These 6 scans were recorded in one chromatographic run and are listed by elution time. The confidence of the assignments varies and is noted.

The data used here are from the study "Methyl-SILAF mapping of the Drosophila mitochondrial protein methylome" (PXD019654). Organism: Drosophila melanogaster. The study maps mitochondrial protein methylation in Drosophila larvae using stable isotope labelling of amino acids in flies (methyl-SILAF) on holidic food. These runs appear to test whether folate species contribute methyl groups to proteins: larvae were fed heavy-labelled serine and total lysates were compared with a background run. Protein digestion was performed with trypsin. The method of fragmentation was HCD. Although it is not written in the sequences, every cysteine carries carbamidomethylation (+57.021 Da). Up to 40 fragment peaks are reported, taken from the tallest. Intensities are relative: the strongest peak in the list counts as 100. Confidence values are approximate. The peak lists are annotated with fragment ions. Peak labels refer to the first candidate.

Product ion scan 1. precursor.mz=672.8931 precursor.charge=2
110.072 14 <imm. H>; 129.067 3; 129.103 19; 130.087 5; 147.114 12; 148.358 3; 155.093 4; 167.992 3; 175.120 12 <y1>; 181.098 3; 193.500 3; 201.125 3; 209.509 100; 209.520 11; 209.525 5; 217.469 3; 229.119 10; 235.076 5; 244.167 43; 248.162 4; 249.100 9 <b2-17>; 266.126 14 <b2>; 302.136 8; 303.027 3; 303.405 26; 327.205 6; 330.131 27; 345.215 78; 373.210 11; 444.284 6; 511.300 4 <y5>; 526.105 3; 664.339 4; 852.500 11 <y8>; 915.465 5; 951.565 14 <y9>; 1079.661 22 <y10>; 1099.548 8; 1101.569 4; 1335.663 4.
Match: HQKVVEIAPAPR (prob. 0.90)

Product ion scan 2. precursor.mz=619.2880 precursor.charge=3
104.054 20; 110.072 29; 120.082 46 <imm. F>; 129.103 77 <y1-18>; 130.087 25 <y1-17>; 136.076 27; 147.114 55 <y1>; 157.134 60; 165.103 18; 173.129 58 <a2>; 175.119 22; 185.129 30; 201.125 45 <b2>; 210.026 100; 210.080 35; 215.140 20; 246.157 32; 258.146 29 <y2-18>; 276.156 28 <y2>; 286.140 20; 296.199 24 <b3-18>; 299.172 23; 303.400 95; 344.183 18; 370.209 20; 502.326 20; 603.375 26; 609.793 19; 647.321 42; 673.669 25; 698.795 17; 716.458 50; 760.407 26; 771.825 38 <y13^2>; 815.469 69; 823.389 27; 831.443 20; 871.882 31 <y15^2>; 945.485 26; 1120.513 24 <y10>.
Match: ISIFCDGGDDKDKEEK (prob. 0.90)

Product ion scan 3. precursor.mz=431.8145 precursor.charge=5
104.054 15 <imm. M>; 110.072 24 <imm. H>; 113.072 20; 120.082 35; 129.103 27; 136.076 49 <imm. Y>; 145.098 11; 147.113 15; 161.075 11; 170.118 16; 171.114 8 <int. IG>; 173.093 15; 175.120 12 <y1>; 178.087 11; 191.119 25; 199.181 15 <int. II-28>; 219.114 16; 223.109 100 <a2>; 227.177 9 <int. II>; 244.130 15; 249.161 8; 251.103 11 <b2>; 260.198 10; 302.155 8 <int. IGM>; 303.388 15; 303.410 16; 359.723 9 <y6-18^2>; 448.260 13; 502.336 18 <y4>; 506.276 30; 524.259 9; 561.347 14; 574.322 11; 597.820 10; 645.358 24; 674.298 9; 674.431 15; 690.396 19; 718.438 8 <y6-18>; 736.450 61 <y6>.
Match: SYIGMGYHNCHVPHTIIR (prob. 0.60)

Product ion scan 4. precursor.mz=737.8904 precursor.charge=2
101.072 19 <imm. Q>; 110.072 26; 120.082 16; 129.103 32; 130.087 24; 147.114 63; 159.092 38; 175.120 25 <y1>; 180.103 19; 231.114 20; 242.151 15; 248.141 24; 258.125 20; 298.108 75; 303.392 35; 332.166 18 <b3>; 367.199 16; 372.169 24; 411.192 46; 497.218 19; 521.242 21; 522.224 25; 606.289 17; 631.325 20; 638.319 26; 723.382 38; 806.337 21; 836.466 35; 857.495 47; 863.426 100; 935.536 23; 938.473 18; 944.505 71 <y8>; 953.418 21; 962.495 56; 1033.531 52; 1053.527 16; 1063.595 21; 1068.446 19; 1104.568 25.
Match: LM(ox)AAQPPIMPAYR (prob. 0.85)

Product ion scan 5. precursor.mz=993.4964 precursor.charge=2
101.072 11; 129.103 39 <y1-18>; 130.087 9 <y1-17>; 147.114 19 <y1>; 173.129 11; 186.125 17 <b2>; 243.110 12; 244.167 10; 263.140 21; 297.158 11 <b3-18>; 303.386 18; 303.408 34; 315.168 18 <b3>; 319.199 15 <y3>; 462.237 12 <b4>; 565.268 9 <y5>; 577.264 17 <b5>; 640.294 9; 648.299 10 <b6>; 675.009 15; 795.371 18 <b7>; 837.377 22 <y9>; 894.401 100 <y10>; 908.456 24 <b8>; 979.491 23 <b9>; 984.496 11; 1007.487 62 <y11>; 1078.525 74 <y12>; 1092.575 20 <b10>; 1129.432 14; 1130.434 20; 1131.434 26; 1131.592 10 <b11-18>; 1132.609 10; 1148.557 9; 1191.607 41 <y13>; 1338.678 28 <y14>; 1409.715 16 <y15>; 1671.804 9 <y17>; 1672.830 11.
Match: GKEFDAFLAIGGGSAMDTAK (prob. 0.90)

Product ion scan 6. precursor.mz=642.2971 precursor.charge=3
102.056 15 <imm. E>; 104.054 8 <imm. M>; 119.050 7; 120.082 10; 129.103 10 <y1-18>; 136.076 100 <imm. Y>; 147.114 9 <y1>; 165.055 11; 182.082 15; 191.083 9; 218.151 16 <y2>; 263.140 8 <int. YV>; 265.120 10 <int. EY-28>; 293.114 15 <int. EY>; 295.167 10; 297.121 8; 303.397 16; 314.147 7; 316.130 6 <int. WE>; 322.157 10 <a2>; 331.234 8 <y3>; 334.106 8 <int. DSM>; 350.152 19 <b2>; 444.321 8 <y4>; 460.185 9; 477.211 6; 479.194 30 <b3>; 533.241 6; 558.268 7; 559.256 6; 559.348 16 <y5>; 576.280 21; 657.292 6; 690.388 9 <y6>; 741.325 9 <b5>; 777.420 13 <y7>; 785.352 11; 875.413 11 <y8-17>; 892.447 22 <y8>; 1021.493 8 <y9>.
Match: YWEYVYEDSMDLIAK (prob. 0.99)